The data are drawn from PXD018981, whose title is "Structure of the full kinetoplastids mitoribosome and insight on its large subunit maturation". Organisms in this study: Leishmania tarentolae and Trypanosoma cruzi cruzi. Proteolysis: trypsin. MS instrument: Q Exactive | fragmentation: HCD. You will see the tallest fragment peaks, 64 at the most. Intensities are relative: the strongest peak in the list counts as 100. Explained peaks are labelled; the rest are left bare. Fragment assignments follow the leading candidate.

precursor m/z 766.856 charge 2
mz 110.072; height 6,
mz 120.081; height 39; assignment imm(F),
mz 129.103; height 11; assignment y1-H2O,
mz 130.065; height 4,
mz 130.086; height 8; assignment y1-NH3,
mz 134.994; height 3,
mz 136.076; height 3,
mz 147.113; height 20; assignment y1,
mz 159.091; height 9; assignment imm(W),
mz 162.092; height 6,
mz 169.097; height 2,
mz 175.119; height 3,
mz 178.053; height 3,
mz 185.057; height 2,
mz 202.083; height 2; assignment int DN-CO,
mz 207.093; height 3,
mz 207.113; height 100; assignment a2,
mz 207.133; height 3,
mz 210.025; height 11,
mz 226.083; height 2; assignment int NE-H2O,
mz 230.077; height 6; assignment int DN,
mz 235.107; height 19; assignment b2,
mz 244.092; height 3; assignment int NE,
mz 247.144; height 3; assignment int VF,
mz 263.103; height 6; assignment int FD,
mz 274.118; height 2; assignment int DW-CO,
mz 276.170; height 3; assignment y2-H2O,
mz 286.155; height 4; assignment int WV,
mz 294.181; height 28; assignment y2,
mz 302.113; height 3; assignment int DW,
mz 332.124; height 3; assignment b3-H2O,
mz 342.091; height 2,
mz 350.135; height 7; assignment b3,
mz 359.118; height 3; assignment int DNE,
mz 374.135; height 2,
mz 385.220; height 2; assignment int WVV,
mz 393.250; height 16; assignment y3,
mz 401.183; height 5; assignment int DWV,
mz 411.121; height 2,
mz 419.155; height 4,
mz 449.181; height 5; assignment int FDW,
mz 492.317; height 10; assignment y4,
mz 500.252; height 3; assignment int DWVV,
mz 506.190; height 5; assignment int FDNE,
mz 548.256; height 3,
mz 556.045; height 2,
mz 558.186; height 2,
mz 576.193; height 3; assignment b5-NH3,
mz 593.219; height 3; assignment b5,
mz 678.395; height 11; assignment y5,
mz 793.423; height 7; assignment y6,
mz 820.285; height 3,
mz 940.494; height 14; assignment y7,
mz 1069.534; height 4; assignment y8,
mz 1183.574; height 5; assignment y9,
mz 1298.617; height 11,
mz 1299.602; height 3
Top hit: SFDNEFDWVVFK
Estimated probability: 99%
Modifications: none | Chemical formula: C74H97N15O21 | Calculated mass: 1531.6983 Da | Bond coverage: 10 of 11 | Source protein: Uncharacterized protein (LtaPh_2214500, A0A640KHV4) | Order not fixed by the main ion series: S1-F2